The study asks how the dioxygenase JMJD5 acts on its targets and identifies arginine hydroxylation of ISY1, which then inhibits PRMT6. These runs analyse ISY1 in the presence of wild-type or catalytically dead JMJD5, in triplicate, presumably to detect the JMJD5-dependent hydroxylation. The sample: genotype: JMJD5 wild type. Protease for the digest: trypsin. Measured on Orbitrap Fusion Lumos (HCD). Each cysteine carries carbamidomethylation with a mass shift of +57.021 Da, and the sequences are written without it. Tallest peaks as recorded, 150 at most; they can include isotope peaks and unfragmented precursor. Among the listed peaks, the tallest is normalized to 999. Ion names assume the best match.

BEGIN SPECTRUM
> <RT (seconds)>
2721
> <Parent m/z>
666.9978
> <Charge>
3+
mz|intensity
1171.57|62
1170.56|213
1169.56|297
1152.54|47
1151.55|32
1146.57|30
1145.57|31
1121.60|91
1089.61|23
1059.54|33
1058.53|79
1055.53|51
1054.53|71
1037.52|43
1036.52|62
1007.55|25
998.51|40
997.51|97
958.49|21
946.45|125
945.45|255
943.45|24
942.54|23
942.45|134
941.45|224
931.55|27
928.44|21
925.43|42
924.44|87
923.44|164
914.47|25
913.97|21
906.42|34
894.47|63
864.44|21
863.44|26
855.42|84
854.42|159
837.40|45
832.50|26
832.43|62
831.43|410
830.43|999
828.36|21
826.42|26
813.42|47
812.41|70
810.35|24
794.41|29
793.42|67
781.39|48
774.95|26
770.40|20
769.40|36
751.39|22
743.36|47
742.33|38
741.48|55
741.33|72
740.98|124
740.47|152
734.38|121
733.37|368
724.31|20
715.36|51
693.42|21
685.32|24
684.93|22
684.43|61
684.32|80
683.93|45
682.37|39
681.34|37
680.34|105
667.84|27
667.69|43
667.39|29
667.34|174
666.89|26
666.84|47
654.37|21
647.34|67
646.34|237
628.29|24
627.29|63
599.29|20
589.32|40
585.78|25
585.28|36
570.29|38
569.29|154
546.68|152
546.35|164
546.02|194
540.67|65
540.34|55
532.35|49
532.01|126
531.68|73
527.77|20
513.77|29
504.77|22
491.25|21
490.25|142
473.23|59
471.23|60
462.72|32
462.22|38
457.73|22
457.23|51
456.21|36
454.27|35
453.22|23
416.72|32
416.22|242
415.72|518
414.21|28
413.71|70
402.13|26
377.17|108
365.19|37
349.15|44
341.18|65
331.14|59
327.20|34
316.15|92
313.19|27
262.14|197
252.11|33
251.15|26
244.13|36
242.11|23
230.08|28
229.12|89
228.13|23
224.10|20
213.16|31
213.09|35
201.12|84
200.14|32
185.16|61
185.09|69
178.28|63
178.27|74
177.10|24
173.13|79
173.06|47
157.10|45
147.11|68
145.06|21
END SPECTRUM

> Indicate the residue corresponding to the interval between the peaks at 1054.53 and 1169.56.
The distance between the peaks is 115.03, which fits the residue mass of aspartate (D), 115.03.

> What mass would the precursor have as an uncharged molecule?
In daltons, 1997.972, from (m/z − 1.00728) × 3.

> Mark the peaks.
147.11 = y1 +K, 262.14 = y2 +D, 377.17 = y3 +D, 490.25 = y4 +L, 589.32 = y5 +V, 646.34 = y6 +G, 733.37 = y7 +S, 830.43 = y8 +P, 415.72 = y8++, 945.45 = y9 +D, 473.23 = y9++, 1058.53 = y10 +L, 1145.57 = y11 +S, 913.97 = y17++, 173.06 = b2 +GD, 230.08 = b3 +G, 627.29 = b6 +FIH, 741.33 = b7 +N, 854.42 = b8 +L, 941.45 = b9 +S, 471.23 = b9++, 1054.53 = b10 +L, 527.77 = b10++, 1169.56 = b11 +D, 585.28 = b11++, 244.13 = y2-H2O, 715.36 = y7-H2O, 812.41 = y8-H2O, 724.31 = b7-NH3, 837.40 = b8-NH3, 923.44 = b9-H2O, 462.22 = b9-H2O++, 1036.52 = b10-H2O, 1151.55 = b11-H2O, 1152.54 = b11-NH3, 145.06 = a2, 599.29 = a6, 826.42 = a8, 157.10 = GV internal, 173.13 = LS-CO internal, 185.09 = PS internal, 185.16 = VL-CO internal, 200.14 = NL-CO internal, 201.12 = LS internal, 213.09 = DP internal, 213.16 = VL internal, 224.10 = PSG-H2O internal, 228.13 = NL internal, 229.12 = LD internal, 242.11 = PSG internal, 251.15 = IH internal, 252.11 = HN internal, 316.15 = SLD internal, 341.18 = PSGV internal, 365.19 = IHN internal, 454.27 = PSGVL internal, 569.29 = PSGVLD internal, 416.22 = y8++ iso1, 416.72 = y8++ iso2, 491.25 = y4 iso1, 570.29 = PSGVLD internal iso1, 585.78 = b11++ iso1, 628.29 = b6 iso1, 647.34 = y6 iso1, 734.38 = y7 iso1, 742.33 = b7 iso1, 813.42 = y8-H2O iso1, 831.43 = y8 iso1, 832.43 = y8 iso2, 855.42 = b8 iso1, 914.47 = y17++ iso1, 924.44 = b9-H2O iso1, 942.45 = b9 iso1, 943.45 = b9 iso2, 946.45 = y9 iso1, 1037.52 = b10-H2O iso1, 1055.53 = b10 iso1, 1059.54 = y10 iso1, 1146.57 = y11 iso1, 1170.56 = b11 iso1, 1171.57 = b11 iso2

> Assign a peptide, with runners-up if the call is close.
1. GDGFIHNLSLDPSGVLDDK	0.99

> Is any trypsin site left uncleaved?
No missed cleavages.

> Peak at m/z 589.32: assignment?
m/z 589.32 = y5; the last 5 residues (VLDDK), charge 1+.

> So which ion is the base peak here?
The ion observed at m/z 830.43 is y8. It represents the last 8 residues (PSGVLDDK), charge 1+.